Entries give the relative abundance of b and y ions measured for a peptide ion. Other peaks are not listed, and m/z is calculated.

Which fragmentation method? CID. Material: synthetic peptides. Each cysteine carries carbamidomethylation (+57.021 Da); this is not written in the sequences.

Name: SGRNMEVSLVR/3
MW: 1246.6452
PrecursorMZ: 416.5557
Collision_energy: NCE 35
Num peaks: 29
145.061 1 b2
175.119 6 y1
194.139 1 y3++
208.106 1 b4++
237.655 8 y4++
273.626 3 b5++
274.187 22 y2
287.190 20 y5++
301.162 2 b3
338.148 58 b6++
351.711 2 y6++
387.271 77 y3
387.682 77 b7++
415.205 1 b4
417.231 1 y7++
431.198 10 b8++
474.253 100 y8++
474.303 100 y4
487.740 9 b9++
537.274 2 b10++
546.245 4 b5
552.303 2 y9++
573.372 43 y5
580.814 2 y10++
675.288 24 b6
702.414 3 y6
774.356 5 b7
861.388 1 b8
974.472 1 b9

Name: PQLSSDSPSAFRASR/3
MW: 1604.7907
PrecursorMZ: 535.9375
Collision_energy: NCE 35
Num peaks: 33
167.098 1 y3++
175.119 1 y1
226.119 14 b2
245.148 1 y4++
262.151 1 y2
318.682 1 y5++
333.188 1 y3
339.203 5 b3
354.201 1 y6++
426.235 1 b4
446.243 2 y8++
489.759 29 y9++
513.267 1 b5
547.273 3 y10++
590.789 9 y11++
628.294 6 b6
634.305 44 y12++
636.358 1 y5
637.312 1 b12++
672.831 1 b13++
690.847 100 y13++
707.395 1 y6
715.326 1 b7
716.347 1 b14++
754.876 13 y14++
794.427 1 y7
812.378 1 b8
891.480 1 y8
899.411 1 b9
970.448 1 b10
978.512 1 y9
1093.538 1 y10
1180.571 1 y11

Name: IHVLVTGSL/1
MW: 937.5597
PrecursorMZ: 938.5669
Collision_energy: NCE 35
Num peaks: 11
350.219 36 b3
377.203 4 y4
463.303 25 b4
476.271 2 y5
562.371 83 b5
589.356 10 y6
663.419 45 b6
688.424 12 y7
720.440 38 b7
807.472 100 b8
825.483 8 y8

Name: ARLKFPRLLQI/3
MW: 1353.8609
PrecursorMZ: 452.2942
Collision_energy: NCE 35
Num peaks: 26
132.102 3 y1
171.118 1 b3++
228.146 1 b2
235.166 1 b4++
260.160 2 y2
308.700 12 b5++
341.230 1 b3
370.245 4 y6++
373.245 1 y3
435.277 8 b7++
443.779 3 y7++
469.325 6 b4
486.329 1 y4
491.819 4 b8++
507.827 1 y8++
548.361 29 b9++
564.369 1 y9++
612.390 100 b10++
616.393 2 b5
642.419 1 y10++
642.430 1 y5
713.446 1 b6
739.482 5 y6
869.547 1 b7
886.551 1 y7
1014.646 1 y8

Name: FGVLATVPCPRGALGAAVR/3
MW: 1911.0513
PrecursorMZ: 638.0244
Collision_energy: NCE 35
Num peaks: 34
205.097 2 b2
237.145 1 y5++
274.187 1 y2
304.166 11 b3
329.206 1 y7++
345.224 1 y3
416.262 1 y4
417.250 8 b4
435.767 1 y9++
473.283 1 y5
484.293 3 y10++
488.287 12 b5
564.309 4 y11++
586.367 1 y6
589.334 4 b6
612.835 100 y12++
628.334 5 b12++
657.404 1 y7
663.853 2 b13++
688.403 10 b7
712.893 74 y14++
720.395 1 b14++
748.412 62 y15++
748.906 62 b15++
784.424 1 b16++
785.456 3 b8
804.954 41 y16++
854.488 3 y17++
870.527 1 y9
882.999 2 y18++
945.486 1 b9
967.580 1 y10
1127.610 1 y11
1496.804 1 b15

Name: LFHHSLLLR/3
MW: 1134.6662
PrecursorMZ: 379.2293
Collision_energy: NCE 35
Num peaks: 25
175.119 2 y1
199.613 1 b3++
201.147 2 y3++
257.689 1 y4++
261.160 11 b2
268.142 3 b4++
288.203 7 y2
301.205 3 y5++
311.658 4 b5++
368.200 13 b6++
369.735 16 y6++
398.219 2 b3
401.287 20 y3
424.742 3 b7++
438.264 100 y7++
481.285 1 b8++
511.798 28 y8++
514.371 4 y4
535.278 3 b4
601.403 6 y5
622.310 1 b5
735.394 1 b6
738.462 5 y6
848.478 1 b7
875.521 1 y7